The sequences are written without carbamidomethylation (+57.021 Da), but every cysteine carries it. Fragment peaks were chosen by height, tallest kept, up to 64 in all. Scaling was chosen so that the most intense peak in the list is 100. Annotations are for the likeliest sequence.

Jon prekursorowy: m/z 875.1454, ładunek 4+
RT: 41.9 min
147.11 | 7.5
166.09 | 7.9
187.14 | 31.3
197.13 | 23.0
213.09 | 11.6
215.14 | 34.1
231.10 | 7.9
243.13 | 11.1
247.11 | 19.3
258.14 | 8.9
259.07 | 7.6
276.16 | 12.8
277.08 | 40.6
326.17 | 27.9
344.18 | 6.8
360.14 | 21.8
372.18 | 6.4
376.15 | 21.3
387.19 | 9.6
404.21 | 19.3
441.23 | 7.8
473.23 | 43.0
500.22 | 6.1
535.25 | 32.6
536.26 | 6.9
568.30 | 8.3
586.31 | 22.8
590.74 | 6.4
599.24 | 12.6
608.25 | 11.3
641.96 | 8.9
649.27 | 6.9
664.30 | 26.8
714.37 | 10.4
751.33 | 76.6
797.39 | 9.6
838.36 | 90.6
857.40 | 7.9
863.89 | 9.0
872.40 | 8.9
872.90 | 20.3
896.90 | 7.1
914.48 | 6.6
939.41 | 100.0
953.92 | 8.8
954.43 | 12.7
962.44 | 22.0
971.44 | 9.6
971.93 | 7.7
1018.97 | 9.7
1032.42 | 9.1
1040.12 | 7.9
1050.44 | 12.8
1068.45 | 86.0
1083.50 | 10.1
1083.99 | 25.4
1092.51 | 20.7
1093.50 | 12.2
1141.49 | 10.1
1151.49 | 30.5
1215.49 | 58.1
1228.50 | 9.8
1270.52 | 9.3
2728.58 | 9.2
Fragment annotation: {"y1": 147.11, "a2": 187.14, "b2-H2O": 197.13, "internal TE-H2O": 213.09, "b2": 215.14, "internal TE": 231.10, "internal EL": 243.13, "internal VM[+15.9949]": 247.11, "y2-H2O": 258.14, "internal M[+15.9949]E-H2O": 259.07, "y2": 276.16, "internal M[+15.9949]E": 277.08, "b3-H2O": 326.17, "b3": 344.18, "internal EEL": 372.18, "y3-NH3": 387.19, "y3": 404.21, "internal PTLE": 441.23, "b4": 473.23, "y4": 535.25, "b5-H2O": 568.30, "b5": 586.31, "y10-H2O++": 599.24, "y10++": 608.25, "y11-NH3++": 649.27, "y5": 664.30, "b6": 714.37, "y6": 751.33, "b7-H2O": 797.39, "y7": 838.36, "b15-NH3++": 863.89, "b15++": 872.40, "b8": 914.48, "y8": 939.41, "b17-H2O++": 962.44, "b17++": 971.44, "b18-H2O++": 1018.97, "y9-H2O": 1050.44, "y9": 1068.45, "b19-H2O++": 1083.50, "b19-NH3++": 1083.99, "b19++": 1092.51, "y10-CH4SO": 1151.49, "y10": 1215.49}
Sequence: LTEELQTVENGYHDNPTLEVM[+15.9949]ETSSEMQEK - confident
Molecular formula: C145H229N37O59S2
Calculated mass: 3496.5498 Da
Error: +0.8 ppm
Matched intensity: 83%
Bond coverage: 19 of 29
Species: Homo sapiens
Measured neutral mass: 3496.552 Da

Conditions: The material is from Homo sapiens. Proteins were digested with trypsin. Ions fragmented via HCD.